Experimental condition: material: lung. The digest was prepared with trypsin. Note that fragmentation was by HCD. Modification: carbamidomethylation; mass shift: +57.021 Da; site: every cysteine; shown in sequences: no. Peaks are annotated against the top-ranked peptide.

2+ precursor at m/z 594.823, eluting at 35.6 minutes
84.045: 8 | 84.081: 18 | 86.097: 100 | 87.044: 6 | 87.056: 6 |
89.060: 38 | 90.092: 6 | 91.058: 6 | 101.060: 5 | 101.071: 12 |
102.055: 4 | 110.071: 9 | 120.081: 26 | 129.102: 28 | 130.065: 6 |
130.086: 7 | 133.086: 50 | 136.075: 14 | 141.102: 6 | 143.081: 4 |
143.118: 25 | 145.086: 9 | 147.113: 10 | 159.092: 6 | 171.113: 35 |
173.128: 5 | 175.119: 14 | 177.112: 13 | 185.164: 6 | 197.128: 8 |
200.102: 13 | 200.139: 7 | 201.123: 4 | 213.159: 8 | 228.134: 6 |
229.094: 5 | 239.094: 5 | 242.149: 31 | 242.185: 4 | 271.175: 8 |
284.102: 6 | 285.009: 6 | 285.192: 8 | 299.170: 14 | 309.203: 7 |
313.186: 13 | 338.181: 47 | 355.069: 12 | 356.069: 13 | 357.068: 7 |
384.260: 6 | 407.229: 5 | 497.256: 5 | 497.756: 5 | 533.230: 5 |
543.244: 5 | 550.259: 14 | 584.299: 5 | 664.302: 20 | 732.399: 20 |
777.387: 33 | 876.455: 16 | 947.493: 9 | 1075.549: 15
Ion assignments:
y1 +R 175.119
y2 +Y 338.181
y4 +PD 550.259
y5 +N 664.302
y6 +L 777.387
y7 +V 876.455
y8 +A 947.493
y10 +GA 1075.549
b2 +IG 171.113
b3 +A 242.149
b4 +A 313.186
y4-NH3 533.230
a2 143.118
a4 285.192
int AA 143.081
int VL-CO 185.164
int GAA 200.102
int LN-CO 200.139
int VL 213.159
int LN 228.134
int GAAV 299.170
immonium L/I 86.097
immonium N 87.056
immonium Y 136.075
Top hit: IGAAVLNPDYR
Posterior probability: 99%
Formula: C53H85N15O16 | Share of listed intensity explained: 53% | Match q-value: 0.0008 | Stretches of unproven order: P8-D9